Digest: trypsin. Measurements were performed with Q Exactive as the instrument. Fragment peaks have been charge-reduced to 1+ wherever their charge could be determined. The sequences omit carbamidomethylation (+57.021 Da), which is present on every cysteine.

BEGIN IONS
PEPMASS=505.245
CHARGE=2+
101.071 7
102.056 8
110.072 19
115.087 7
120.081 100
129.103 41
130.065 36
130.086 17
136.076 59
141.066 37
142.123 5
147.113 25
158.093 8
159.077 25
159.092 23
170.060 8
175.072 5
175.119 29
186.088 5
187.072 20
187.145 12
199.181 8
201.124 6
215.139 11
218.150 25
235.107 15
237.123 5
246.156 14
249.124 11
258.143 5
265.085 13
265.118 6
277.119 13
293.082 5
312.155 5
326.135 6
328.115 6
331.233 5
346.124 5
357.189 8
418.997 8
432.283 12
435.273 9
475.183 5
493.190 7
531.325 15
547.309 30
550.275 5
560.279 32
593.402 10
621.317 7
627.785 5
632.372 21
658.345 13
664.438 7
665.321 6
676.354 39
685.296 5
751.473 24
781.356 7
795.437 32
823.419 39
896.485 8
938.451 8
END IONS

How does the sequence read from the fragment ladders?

The precursor at m/z 505.245 with charge 2+ has a neutral mass of 1008.475 Da.

The y series is read from the C-terminus and starts from water plus a proton (19.018):
y1 147.113: +128.095 = K
y2 218.150: +71.037 = A
y3 331.233: +113.083 = L/I
y4 432.283: +101.050 = T
y5 547.309: +115.026 = D
y6 676.354: +129.045 = E
y7 823.419: +147.065 = F
y8 938.451: +115.032 = D
Gap from the last y ion to MH+: 71.03 = A

Spectrum assigned to ADFEDTIAK (calc. 1008.476 Da). The steps do not tell L from I, so the letters chosen there are not shown by the ladders.

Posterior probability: 99%
Fragment annotation:
Imm-F	120.081
y1-H2O	129.103
y7	823.419
y6	676.354
y5	547.309
y1	147.113
a2	159.077
y2	218.150
b2	187.072
y1-NH3	130.086
y6-H2O	658.345
y4	432.283
Imm-E	102.056
y8	938.451
int FEDT	493.190
y2-NH3	201.124
int EDT-H2O	328.115
y3	331.233
int EDT	346.124